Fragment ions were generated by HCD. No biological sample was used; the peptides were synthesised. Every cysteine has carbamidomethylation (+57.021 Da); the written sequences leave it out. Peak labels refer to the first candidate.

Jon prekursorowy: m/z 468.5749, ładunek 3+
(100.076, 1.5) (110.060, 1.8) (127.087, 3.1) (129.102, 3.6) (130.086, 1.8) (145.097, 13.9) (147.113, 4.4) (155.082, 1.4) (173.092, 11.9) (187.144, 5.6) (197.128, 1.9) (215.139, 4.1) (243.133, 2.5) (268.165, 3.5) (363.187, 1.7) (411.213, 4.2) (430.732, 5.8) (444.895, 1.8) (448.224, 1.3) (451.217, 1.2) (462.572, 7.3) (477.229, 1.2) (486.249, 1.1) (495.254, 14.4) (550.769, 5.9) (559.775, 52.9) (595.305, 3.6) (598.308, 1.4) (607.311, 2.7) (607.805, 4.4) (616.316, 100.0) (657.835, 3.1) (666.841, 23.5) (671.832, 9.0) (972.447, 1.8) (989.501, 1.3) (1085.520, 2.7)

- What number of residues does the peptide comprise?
  Its length is 12 residues.

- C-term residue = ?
  Lysine (K)

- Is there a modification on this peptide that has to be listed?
  The answer is no.

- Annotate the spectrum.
  147.113 = y1 +K; 363.187 = y3 +SE; 477.229 = y4 +N; 430.732 = y7^2 +NRL; 989.501 = y8 +E; 495.254 = y8^2; 559.775 = y9^2 +E; 616.316 = y10^2 +L; 411.213 = y10^3; 666.841 = y11^2 +T; 444.895 = y11^3; 173.092 = b2 +AT; 129.102 = y1-H2O; 130.086 = y1-NH3; 486.249 = y8-H2O^2; 550.769 = y9-H2O^2; 607.311 = y10-H2O^2; 607.805 = y10-NH3^2; 657.835 = y11-H2O^2; 155.082 = b2-H2O; 268.165 = b3-H2O; 145.097 = a2; 462.572 = p-H2O^3; 187.144 = TL-CO internal; 197.128 = TL-H2O internal; 215.139 = TL internal; 243.133 = LE internal

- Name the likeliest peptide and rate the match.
  ATLEENRLNSEK
Confidence: secure
Next best: n/a